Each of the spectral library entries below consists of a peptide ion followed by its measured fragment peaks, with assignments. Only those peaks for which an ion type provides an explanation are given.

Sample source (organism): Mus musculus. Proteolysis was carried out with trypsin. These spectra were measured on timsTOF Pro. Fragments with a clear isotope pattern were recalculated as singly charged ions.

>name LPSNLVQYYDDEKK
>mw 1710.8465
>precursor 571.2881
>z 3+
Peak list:
  (634.303,100) = y5
  (797.371,96) = y6
  (412.222,86) = b4
  (1070.474,82) = y8-H2O
  (525.304,66) = b5
  (511.288,62) = PSNLV internal
  (960.436,56) = y7
  (607.339,33) = b6-NH3
  (299.136,30) = PSN internal
  (317.657,24) = y5++
  (799.899,22) = y13++
  (455.261,21) = NLVQ internal
  (624.365,20) = b6
  (395.187,17) = b4-NH3
  (384.226,12) = a4
Estimated probability: 99%

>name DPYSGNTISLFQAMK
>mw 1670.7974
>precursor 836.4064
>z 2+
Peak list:
  (1671.807,100) = prec
  (824.433,67) = y7
  (624.315,34) = y5
  (1209.628,32) = y11
  (1296.665,30) = y12
  (463.177,26) = b4
  (477.246,24) = y4
  (376.145,23) = b3
  (1038.567,21) = y9
  (737.398,18) = y6
  (634.249,17) = b6
  (1556.771,16) = y14
  (848.373,15) = b8
  (735.295,15) = b7
  (1152.605,11) = y10
  (520.202,10) = b5
  (917.401,9) = b9-H2O
  (718.274,8) = b7-NH3
  (445.172,8) = b4-H2O
  (831.359,7) = b8-NH3
  (730.358,7) = y13++
  (1538.767,7) = y14-H2O
  (1048.492,6) = b10
  (1441.700,6) = y13-H2O
  (830.376,5) = b8-H2O
  (358.139,5) = b3-H2O
  (519.214,4) = PYSGN internal
  (502.192,4) = b5-H2O
  (1459.704,4) = y13
  (717.288,4) = b7-H2O
  (460.229,3) = y4-NH3
  (1021.520,3) = y9-NH3
  (348.151,3) = a3
Estimated probability: 99%

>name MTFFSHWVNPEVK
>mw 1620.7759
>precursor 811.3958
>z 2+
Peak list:
  (871.474,100) = y7
  (472.274,89) = y4
  (695.355,63) = y11++
  (1242.627,59) = y10
  (1490.749,53) = y12
  (1095.561,48) = y9
  (586.310,35) = y5
  (1150.513,34) = b9
  (215.084,32) = b2-H2O
  (685.388,29) = y6
  (548.284,23) = y9++
  (380.163,22) = b3
  (751.319,19) = b6
Estimated probability: 99%

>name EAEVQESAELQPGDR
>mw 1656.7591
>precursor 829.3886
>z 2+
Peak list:
  (444.218,100) = y4
  (972.473,91) = y9
  (814.403,42) = y7
  (1229.579,34) = y11
  (572.278,27) = y5
  (685.361,26) = y6
  (330.127,22) = b3
  (1101.522,21) = y10
  (885.440,19) = y8
  (686.300,16) = b6
  (955.405,14) = b9-H2O
  (411.181,10) = b4-H2O
  (729.343,10) = y13++
  (664.831,9) = y12++
  (844.360,9) = b8
  (973.407,8) = b9
  (773.329,8) = b7
  (557.257,7) = b5
  (1086.495,6) = b10
  (954.470,5) = y9-H2O
  (1328.657,5) = y12
  (1083.507,5) = y10-H2O
Estimated probability: 99%